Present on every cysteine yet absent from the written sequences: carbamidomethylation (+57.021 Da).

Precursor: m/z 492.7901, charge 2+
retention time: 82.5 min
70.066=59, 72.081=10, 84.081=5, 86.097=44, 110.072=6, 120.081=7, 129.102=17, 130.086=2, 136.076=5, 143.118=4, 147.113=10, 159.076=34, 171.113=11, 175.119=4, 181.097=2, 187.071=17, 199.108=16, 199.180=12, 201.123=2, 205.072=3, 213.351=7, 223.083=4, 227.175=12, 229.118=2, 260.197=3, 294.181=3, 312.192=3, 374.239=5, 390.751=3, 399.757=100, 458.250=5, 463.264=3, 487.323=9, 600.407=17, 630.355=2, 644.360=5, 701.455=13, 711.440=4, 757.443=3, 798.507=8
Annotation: 147.113 [y1 +K], 260.197 [y2 +L], 374.239 [y3 +N], 487.323 [y4 +I], 600.407 [y5 +I], 701.455 [y6 +T], 798.507 [y7 +P], 399.757 [y7^2], 187.071 [b2 +DA], 129.102 [y1-18], 130.086 [y1-17], 390.751 [y7-18^2], 159.076 [a2], 171.113 [int PT-28], 181.097 [int PT-18], 199.108 [int PT], 199.180 [int II-28], 227.175 [int II], 294.181 [int PTI-18], 312.192 [int PTI], 70.066 [imm(P)], 84.081 [imm(K-17)], 86.097 [imm(L/I)]
Top hit: DAPTIINLK
Match probability: 0.99
Share of listed intensity explained: 84%
Bonds covered: 7 of 8
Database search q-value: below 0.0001
Protein: Transketolase (CNAG_07445, J9VL23)
Order taken from the database: D1-A2

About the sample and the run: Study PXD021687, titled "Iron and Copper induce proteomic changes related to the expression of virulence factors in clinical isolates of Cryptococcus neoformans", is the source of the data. Source species: Cryptococcus neoformans VNI. Sample conditions: strain: clinical isolate 2807 (VNI); material: cytoplasmic protein extract of yeast cells; medium: minimal medium. For digestion, trypsin was used. Instrument for these spectra: Q Exactive HF.